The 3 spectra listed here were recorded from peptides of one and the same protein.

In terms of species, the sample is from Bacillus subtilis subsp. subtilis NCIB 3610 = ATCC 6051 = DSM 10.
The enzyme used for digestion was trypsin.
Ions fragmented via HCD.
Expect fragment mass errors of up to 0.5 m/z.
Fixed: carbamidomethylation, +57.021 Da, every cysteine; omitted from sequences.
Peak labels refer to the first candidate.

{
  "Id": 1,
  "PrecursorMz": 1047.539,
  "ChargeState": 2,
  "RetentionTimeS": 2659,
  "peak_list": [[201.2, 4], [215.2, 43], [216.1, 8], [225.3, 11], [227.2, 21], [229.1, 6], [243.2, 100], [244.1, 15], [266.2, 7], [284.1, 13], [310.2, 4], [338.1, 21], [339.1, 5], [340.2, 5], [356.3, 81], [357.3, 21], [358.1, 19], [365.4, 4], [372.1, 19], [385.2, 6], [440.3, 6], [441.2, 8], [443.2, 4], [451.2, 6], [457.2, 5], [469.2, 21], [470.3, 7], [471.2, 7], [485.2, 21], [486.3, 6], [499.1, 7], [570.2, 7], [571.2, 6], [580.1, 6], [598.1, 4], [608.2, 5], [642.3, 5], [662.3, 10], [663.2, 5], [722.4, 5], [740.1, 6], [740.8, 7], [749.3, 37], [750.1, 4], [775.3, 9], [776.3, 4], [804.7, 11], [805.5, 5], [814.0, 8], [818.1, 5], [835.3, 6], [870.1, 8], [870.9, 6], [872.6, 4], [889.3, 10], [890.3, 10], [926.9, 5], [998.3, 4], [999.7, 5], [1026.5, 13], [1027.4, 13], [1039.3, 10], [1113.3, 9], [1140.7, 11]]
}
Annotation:
284.1 y(2)
385.2 y(3)
499.1 y(4)
662.3 y(5)
775.3 y(6)
889.3 y(7)
1026.5 y(8)
749.3 y(12)++
870.1 y(14)++
243.2 b(2)
356.3 b(3)
469.2 b(4)
598.1 b(5)
266.2 y(2)-H2O
338.1 b(3)-H2O
451.2 b(4)-H2O
580.1 b(5)-H2O
215.2 a(2)
441.2 a(4)
1039.3 prec-NH3++
357.3 b(3) 13C
470.3 b(4) 13C
663.2 y(5) 13C
776.3 y(6) 13C
Possible sequences:
- EIILEPMEIHNLYNTHK, very strong

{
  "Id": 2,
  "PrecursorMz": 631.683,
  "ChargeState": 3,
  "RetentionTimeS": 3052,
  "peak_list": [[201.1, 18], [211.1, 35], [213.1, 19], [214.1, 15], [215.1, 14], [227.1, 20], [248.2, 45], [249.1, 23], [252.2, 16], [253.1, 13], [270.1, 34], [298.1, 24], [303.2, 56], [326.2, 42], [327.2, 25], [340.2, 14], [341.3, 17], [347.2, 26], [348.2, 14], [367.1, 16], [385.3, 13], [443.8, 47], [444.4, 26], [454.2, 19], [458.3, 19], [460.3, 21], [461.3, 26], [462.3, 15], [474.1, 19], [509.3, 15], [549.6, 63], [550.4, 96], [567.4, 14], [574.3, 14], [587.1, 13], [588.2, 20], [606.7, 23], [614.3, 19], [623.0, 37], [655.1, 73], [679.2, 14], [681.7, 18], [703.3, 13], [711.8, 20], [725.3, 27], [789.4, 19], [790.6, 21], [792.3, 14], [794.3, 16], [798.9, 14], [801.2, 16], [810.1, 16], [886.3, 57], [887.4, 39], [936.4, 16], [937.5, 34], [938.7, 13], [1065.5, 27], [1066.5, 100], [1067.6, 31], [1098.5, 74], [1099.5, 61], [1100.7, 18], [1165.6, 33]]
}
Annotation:
303.2 y(2)
789.4 y(6)
886.3 y(7)
443.8 y(7)++
1098.5 y(9)
549.6 y(9)++
606.7 y(10)++
655.1 y(11)++
711.8 y(12)++
798.9 y(14)++
298.1 b(3)
385.3 b(4)
454.2 b(5)-H2O
567.4 b(6)-H2O
270.1 a(3)
367.1 b(4)-H2O or y(9)+++
887.4 y(7) 13C
1099.5 y(9) 13C
Possible sequences:
- ALLSSIPIPDPELEDKR, very strong

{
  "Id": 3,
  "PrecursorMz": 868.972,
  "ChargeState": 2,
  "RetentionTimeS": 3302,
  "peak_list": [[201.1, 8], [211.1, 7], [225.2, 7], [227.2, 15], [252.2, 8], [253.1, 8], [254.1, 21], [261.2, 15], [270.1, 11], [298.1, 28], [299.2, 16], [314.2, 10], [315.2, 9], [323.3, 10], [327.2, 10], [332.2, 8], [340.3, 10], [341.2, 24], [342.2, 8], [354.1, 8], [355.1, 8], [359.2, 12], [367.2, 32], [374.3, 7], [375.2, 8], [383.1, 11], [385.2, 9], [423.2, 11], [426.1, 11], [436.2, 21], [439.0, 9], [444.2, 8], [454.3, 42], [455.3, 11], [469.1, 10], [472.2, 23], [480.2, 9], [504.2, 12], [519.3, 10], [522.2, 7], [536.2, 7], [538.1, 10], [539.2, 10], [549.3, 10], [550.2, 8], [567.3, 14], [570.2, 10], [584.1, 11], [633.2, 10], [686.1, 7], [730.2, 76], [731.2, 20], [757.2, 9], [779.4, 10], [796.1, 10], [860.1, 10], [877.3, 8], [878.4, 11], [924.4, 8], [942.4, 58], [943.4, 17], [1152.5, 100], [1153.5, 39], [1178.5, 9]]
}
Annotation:
504.2 y(4)
633.2 y(5)
730.2 y(6)
942.4 y(8)
1152.5 y(10)
298.1 b(3)
385.2 b(4)
472.2 b(5)
924.4 y(8)-H2O
367.2 b(4)-H2O
454.3 b(5)-H2O
567.3 b(6)-H2O
270.1 a(3)
444.2 a(5)
860.1 prec-H2O++
455.3 b(5)-H2O 13C
731.2 y(6) 13C
943.4 y(8) 13C
1153.5 y(10) 13C
Possible sequences:
- ALLSSIPIPDPELEDK, very strong

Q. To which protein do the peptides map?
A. Putative oligopeptide transport ATP-binding protein YkfD (ykfD, C0SP98).

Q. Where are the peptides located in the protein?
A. EIILEPMEIHNLYNTHK (109-125), ALLSSIPIPDPELEDK (250-265), ALLSSIPIPDPELEDKR (250-266).

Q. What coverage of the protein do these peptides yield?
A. 34 of 329 residues covered (10%).